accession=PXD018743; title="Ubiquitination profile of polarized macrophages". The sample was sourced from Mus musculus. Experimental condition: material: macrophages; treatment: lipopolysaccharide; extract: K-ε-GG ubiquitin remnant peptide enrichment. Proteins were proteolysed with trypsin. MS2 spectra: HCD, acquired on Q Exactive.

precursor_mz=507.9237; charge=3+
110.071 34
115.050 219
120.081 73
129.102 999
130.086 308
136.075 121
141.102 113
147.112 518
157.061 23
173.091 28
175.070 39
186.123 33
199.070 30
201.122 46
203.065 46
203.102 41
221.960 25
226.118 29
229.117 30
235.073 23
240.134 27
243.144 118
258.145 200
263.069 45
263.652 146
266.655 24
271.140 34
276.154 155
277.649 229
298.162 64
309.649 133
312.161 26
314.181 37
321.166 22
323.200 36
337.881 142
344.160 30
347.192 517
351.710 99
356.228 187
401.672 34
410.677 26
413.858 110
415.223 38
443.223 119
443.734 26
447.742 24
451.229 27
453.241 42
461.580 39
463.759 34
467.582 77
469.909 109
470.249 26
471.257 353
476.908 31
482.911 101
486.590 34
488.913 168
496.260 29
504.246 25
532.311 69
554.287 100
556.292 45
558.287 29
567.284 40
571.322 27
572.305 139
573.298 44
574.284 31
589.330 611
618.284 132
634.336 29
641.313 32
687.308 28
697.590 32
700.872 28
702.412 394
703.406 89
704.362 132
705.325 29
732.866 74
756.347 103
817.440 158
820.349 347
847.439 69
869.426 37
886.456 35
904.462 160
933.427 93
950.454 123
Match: GGKLDM(ox)SDLK(gg)AEK 99%
PTMs: oxidation on M6 and a diglycine remnant of ubiquitin on K10; Formula: C62H108N18O24S; Calculated monoisotopic mass: 1520.7505 Da; Mass error: -0.8 ppm; Intensity explained: 74%; Precursor neutral mass: 1520.749 Da; Order taken from the database: none
Interpreted peaks: 129.10 [y1-H2O+], 589.33 [y4+], 147.11 [y1+], 347.19 [y3+], 702.41 [y5+], 471.26 [b5+], 820.35 [b8+], 130.09 [y1-NH3+], 115.05 [b2+], 258.15 [y2-H2O+], 356.23 [b4+], 488.91 [y12+++], 904.46 [y7+], 817.44 [y6+], 276.15 [y2+], 572.31 [y4-NH3+], 309.65 [b6++], 704.36 [y11++], 618.28 [b6+], 443.22 [internal-K(gg)AE], 243.14 [b3+], 469.91 [y11+++], 756.35 [b8-CH4SO+], 351.71 [y5++], 933.43 [b9+], 732.87 [y12++], 203.07 [internal-SD], 201.12 [internal-LD-CO], 263.07 [internal-DM(ox)], 453.24 [b5-H2O+], 175.07 [internal-SD-CO], 314.18 [internal-K(gg)A], 886.46 [y7-H2O+], 486.59 [precursor-CH4SO+++], 401.67 [b8-H2O++], 186.12 [internal-GK], 344.16 [b7-H2O++], 229.12 [internal-LD], 558.29 [internal-SDLK(gg)], 705.33 [b7+], 226.12 [b3-NH3+], 687.31 [b7-H2O+], 700.87 [y12-CH4SO++], 571.32 [y4-H2O+], 443.73 [y7-H2O++], 410.68 [b8++], 504.25 [internal-KLDM(ox)], 235.07 [internal-M(ox)S]